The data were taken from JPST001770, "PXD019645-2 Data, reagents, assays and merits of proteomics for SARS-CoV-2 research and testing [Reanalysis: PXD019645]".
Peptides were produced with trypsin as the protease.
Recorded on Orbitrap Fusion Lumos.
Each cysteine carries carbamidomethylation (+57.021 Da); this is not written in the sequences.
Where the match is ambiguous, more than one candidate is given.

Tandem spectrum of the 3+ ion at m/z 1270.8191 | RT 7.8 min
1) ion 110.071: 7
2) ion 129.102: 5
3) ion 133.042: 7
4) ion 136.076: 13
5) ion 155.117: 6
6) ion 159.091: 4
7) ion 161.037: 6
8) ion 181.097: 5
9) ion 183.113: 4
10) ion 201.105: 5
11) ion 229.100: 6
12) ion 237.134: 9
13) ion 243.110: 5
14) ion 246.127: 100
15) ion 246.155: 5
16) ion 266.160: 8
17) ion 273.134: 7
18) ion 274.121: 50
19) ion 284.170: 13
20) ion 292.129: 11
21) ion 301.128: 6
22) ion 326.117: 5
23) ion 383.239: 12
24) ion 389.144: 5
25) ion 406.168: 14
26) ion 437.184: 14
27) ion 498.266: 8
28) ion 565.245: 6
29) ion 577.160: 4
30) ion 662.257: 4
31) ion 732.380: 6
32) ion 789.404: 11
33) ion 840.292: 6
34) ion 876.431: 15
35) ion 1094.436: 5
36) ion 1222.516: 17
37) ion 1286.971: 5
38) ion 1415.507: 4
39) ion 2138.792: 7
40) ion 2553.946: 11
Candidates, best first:
* CIYQNWVCDGEDDCKDNGDEDGCESGPHDVHK (90%)
Mods: only the fixed ones | Formula: C152H220N46O62S4 | Precursor mass error: -0.1 ppm | Backbone bonds with an ion: 10 of 31 | Precursor neutral mass: 3809.435 Da | Residues the ladder does not order: C1-I2, N5-D21, G22-E24, P27-H28, H31-K32
Peak assignments: 110.071 = Imm-H; 129.102 = y1-18; 133.042 = a1; 136.076 = Imm-Y; 159.091 = Imm-W; 237.134 = int(VH); 243.110 = int(QN); 246.127 = a2; 266.160 = y2-18; 273.134 = int(NW-28); 274.121 = b2; 284.170 = y2; 292.129 = int(YQ); 301.128 = int(NW); 383.239 = y3; 406.168 = int(YQN); 437.184 = b3; 498.266 = y4; 565.245 = b4; 662.257 = b5-17; 732.380 = y6; 789.404 = y7; 876.431 = y8; 1222.516 = y11; 1415.507 = y25-17^2+; 2138.792 = y19-17; 2553.946 = y23-18